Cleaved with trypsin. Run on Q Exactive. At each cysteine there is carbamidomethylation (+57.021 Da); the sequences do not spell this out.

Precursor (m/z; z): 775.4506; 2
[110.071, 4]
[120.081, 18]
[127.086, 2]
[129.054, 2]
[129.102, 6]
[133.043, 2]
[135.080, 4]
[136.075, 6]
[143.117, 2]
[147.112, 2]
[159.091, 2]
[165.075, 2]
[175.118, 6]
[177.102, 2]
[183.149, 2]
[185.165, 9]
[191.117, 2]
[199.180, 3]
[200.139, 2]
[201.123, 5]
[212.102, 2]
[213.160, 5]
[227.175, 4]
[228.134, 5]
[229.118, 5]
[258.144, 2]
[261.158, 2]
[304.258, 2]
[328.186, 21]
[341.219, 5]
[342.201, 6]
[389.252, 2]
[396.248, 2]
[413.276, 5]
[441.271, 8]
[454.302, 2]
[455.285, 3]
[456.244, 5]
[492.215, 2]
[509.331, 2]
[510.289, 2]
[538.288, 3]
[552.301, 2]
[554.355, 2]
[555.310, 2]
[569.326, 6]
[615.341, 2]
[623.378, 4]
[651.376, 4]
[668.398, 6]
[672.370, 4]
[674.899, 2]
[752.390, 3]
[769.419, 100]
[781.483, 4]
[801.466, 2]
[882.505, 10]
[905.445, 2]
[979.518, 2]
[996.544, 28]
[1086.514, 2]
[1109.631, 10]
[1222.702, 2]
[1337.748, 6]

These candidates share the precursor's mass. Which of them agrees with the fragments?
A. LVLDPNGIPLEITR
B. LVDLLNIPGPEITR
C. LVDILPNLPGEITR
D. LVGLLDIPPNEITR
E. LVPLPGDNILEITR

Result: B, LVDLLNIPGPEITR.

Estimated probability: 99%
Identified fragments: 175.118 = y1, 185.165 = a2, 199.180 = internal-LL-CO, 200.139 = internal-LN-CO, 201.123 = internal-DL-CO, 213.160 = b2, 227.175 = internal-LL, 228.134 = internal-LN, 229.118 = internal-DL, 328.186 = b3, 341.219 = internal-LLN, 342.201 = internal-DLL, 389.252 = y3, 413.276 = a4, 441.271 = b4, 454.302 = internal-LLNI, 456.244 = internal-DLLN, 554.355 = b5, 615.341 = y5, 651.376 = b6-NH3, 668.398 = b6, 672.370 = y6, 752.390 = y7-NH3, 769.419 = y7, 781.483 = b7, 882.505 = y8, 979.518 = y9-NH3, 996.544 = y9, 1109.631 = y10, 1222.702 = y11, 1337.748 = y12